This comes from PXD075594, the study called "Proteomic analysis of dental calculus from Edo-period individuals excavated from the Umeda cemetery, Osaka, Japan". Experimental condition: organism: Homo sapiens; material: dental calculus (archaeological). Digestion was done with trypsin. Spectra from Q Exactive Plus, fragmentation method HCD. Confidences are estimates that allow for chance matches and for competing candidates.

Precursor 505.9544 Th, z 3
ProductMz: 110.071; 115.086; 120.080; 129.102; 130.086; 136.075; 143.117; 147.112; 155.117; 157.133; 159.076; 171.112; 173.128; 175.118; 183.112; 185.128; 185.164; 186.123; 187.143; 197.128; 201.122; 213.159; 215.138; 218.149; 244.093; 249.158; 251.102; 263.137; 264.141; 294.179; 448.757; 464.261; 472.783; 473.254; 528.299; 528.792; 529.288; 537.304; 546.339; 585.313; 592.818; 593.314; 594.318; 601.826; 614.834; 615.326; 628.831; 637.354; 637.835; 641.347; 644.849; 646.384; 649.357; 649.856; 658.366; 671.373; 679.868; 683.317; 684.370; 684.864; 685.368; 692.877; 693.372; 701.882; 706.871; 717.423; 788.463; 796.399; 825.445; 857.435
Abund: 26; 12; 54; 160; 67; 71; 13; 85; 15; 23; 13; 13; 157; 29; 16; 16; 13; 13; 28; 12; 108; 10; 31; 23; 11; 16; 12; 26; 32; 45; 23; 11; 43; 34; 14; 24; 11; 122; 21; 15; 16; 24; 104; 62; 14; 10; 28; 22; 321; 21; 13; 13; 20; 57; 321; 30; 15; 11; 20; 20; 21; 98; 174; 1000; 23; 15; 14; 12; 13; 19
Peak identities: {"y1-H2O": 129.102, "y1-NH3": 130.086, "y1": 147.112, "a2": 173.128, "b2-H2O": 183.112, "b2": 201.122, "y2": 218.149, "y8²⁺": 472.783, "y9-H2O²⁺": 528.299, "y9-NH3²⁺": 528.792, "y9²⁺": 537.304, "y10-H2O²⁺": 592.818, "y10-NH3²⁺": 593.314, "y10²⁺": 601.826, "b11-NH3²⁺": 641.347, "y11-H2O²⁺": 649.357, "b11²⁺": 649.856, "y11²⁺": 658.366, "b12²⁺": 685.368, "y12-H2O²⁺": 692.877, "y12-NH3²⁺": 693.372, "y12²⁺": 701.882, "y7": 788.463}
Proposed peptide: ISLEERLERTAAK
P(correct): 99%
Formula: C64H114N20O22
Share of listed intensity explained: 66%
Backbone bonds with an ion: 8 of 12
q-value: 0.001
Neutral mass: 1514.841 Da